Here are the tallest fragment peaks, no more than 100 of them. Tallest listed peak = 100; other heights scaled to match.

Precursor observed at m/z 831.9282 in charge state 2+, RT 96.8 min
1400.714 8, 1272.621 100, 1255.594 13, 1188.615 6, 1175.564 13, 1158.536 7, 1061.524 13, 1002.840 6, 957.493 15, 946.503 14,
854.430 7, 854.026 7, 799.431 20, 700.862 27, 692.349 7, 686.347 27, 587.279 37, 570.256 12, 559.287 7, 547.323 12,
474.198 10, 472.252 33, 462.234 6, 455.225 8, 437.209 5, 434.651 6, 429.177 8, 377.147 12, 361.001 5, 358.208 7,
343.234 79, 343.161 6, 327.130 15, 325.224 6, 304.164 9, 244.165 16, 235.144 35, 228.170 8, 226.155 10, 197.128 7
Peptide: YVKPNDFLVDNGGPK 0.99
Theoretical neutral mass: 1661.8413 Da
Precursor error: +0.3 ppm
Share of listed intensity explained: 71%
Protein match: Hemagglutinin-related protein (CT0068, Q8KGA0)
Species: Chlorobaculum tepidum
Measured neutral mass: 1661.842 Da
Ion assignments: 226.155 y2-H2O | 228.170 int. VK | 235.144 a2 | 244.165 y2 | 325.224 int. VKP | 327.130 int. PND | 358.208 y4 | 377.147 int. NDF | 455.225 y5-NH3 | 472.252 y5 | 474.198 int. PNDF | 570.256 y6-NH3 | 587.279 y6 | 686.347 y7 | 692.349 y13-NH3(2+) | 700.862 y13(2+) | 799.431 y8 | 946.503 y9 | 1061.524 y10 | 1158.536 y11-NH3 | 1175.564 y11 | 1255.594 y12-NH3 | 1272.621 y12 | 1400.714 y13

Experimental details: The biological material was derived from Chlorobaculum tepidum TLS. Experimental condition: material: whole cell lysate; time: 40 hours post incubation. The sample was digested using trypsin. Fragmentation by HCD.